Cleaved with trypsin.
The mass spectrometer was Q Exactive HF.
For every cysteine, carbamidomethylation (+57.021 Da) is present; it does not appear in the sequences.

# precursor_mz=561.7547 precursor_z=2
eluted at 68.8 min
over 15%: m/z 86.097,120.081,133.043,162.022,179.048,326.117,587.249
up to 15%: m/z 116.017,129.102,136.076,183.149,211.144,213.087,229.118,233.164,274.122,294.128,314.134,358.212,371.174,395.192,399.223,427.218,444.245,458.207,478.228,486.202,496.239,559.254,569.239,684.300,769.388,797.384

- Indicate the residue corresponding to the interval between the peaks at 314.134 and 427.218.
  The separation is 113.084, consistent with leucine or isoleucine (L/I) at residue mass 113.084.

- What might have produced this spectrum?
  TPDICPLFC
Posterior probability: 99%

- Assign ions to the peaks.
  immonium L/I 86.097
immonium F 120.081
immonium C(cam) 133.043
y1 179.048
internal-PL-CO 183.149
internal-PL 211.144
internal-PD 213.087
internal-DI 229.118
internal-IC 274.122
b3 314.134
y2 326.117
internal-PLF 358.212
internal-ICP 371.174
a4 399.223
b4 427.218
internal-PDIC 486.202
a5 559.254
b5-H2O 569.239
b5 587.249
b6 684.300
a7 769.388
b7 797.384

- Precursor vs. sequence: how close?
  That is an error of +5.6 ppm, since the calculated m/z is 561.7516.

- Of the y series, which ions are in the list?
  y1 and y2.

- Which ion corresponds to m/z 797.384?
  m/z 797.384 is b7: the first 7 residues (TPDICPL), charge 1+.